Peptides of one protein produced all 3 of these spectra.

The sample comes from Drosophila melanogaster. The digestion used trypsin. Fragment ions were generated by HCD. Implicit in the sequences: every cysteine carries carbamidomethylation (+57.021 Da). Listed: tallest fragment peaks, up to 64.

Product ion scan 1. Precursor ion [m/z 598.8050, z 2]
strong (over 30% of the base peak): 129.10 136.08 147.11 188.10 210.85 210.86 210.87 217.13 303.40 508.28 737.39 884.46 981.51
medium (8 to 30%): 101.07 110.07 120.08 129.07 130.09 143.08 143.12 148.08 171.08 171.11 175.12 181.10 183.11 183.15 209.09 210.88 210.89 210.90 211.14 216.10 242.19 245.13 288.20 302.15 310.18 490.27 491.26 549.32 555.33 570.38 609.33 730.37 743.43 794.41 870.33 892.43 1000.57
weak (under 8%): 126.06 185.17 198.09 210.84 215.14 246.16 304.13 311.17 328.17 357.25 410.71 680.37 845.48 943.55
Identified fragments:
147.11,y1
310.18,y2
508.28,y4
609.33,y5
680.37,y6
737.39,y7
884.46,y8
981.51,y9
491.26,y9(2+)
216.10,b2
129.10,y1-H2O
130.09,y1-NH3
490.27,y4-H2O
198.09,b2-H2O
188.10,a2
101.07,internal-GA-CO
129.07,internal-GA
217.13,internal-PF-CO
245.13,internal-PF
302.15,internal-PFG
120.08,F immonium
136.08,Y immonium
Sequences that fit: {"NTPFGATPTYK": "firm"}

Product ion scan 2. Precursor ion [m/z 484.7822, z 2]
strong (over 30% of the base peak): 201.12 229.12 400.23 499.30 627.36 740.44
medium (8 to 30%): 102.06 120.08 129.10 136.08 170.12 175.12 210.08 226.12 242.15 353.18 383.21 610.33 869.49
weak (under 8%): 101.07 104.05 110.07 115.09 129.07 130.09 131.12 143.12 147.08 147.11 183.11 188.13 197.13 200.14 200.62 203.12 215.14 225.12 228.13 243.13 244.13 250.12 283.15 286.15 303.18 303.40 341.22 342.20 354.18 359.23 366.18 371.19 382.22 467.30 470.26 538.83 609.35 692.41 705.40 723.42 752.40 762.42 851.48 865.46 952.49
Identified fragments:
175.12,y1
303.18,y2
400.23,y3
499.30,y4
627.36,y5
740.44,y6
869.49,y7
229.12,b2
342.20,b3
470.26,b4
286.15,y2-NH3
382.22,y3-H2O
383.21,y3-NH3
610.33,y5-NH3
723.42,y6-NH3
851.48,y7-H2O
201.12,a2
197.13,internal-VP
200.14,internal-QV-CO
215.14,internal-EL-CO
225.12,internal-EL-H2O
226.12,internal-PQ
228.13,internal-QV
242.15,internal-LQ
243.13,internal-EL
341.22,internal-LQV
353.18,internal-ELQ-H2O
371.19,internal-ELQ
101.07,Q immonium
102.06,E immonium
Sequences that fit: {"VELQVPQR": "firm"}

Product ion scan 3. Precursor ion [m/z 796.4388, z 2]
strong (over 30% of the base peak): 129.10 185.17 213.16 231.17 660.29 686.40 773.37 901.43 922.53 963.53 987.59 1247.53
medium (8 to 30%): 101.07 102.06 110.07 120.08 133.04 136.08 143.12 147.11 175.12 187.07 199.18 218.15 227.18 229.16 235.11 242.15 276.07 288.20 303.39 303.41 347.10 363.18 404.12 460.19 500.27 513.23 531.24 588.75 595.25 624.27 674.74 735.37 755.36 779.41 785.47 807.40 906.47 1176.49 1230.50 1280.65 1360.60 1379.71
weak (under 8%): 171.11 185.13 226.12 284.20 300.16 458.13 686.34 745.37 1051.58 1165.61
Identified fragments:
175.12,y1
363.18,y3
686.40,y6
785.47,y7
922.53,y8
1051.58,y9
1165.61,y10
1280.65,y11
1379.71,y12
213.16,b2
807.40,b7
906.47,b8
185.17,a2
779.41,a7
102.06,E immonium
110.07,H immonium
Sequences that fit: {"IVVDNEHVPLIMGR": "firm"}

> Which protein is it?
Tudor and KH domain-containing protein homolog (papi, Q9VQ91).

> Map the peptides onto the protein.
NTPFGATPTYK (4-14), IVVDNEHVPLIMGR (70-83), VELQVPQR (139-146).

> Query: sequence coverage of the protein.
Coverage 6% (33/576 residues).